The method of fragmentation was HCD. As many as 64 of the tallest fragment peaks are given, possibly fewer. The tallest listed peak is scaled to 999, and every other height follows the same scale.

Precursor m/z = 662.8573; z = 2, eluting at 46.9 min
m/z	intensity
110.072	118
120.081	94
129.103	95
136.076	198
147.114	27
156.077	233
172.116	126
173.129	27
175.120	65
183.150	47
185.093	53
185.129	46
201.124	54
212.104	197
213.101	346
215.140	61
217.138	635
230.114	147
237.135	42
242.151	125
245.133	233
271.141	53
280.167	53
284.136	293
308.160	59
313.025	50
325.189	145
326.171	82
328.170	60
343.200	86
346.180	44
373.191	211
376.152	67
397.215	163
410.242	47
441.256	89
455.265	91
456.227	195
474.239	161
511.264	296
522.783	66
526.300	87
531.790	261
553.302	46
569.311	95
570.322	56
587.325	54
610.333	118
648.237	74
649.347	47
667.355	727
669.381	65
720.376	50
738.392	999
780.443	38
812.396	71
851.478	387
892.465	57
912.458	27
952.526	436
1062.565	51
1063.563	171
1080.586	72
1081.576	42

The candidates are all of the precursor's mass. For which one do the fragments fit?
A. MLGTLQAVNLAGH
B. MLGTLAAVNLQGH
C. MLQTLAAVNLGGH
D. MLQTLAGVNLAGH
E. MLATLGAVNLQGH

(D)
Looking at matched b and y ions, we get 8 for A, 7 for B, 11 for C, 14 for D and 7 for E.

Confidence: 0.99
Assignments: 156.077 (y1+), 213.101 (y2+), 284.136 (y3+), 511.264 (y5+), 610.333 (y6+), 667.355 (y7+), 738.392 (y8+), 851.478 (y9+), 952.526 (y10+), 1080.586 (y11+), 245.133 (b2+), 373.191 (b3+), 474.239 (b4+), 587.325 (b5+), 1062.565 (y11-H2O+), 1063.563 (y11-NH3+), 531.790 (y11-H2O++), 456.227 (b4-H2O+), 569.311 (b5-H2O+), 217.138 (a2+), 185.129 (int. LA), 212.104 (int. QT-H2O), 215.140 (int. TL), 230.114 (int. QT), 242.151 (int. LQ), 271.141 (int. GVN), 325.189 (int. LQT-H2O), 343.200 (int. LQT), 110.072 (Imm-H)